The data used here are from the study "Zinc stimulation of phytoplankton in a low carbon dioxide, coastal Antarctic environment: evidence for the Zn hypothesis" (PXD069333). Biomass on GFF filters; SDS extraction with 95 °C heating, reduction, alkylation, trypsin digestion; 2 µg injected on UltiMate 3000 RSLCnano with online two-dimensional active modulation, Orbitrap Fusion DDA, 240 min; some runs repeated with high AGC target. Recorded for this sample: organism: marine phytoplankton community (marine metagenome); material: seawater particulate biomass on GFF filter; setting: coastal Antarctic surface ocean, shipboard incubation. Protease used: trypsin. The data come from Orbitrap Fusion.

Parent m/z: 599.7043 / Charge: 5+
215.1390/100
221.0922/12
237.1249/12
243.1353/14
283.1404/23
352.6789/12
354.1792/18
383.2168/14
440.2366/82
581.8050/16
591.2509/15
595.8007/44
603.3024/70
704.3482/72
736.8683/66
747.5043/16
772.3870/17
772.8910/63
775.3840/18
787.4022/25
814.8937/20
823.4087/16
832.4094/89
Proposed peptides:
1. ELLTPEQYNKPHPVPANAYGATYGAHR [fairly high, 90%]
Mods: none
Formula: C135H200N38O40
Theoretical neutral mass: 2993.4784 Da
Error: +2.2 ppm
Matched intensity: 70%
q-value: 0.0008
Precursor neutral mass: 2993.485 Da
Annotation:
- 215.1390: a2
- 221.0922: int YG
- 243.1353: b2
- 283.1404: int PAN
- 352.6789: y6++
- 354.1792: int PANA
- 383.2168: y3
- 440.2366: y4
- 603.3024: y5
- 704.3482: y6
- 772.8910: y15++
- 775.3840: y7
- 832.4094: y8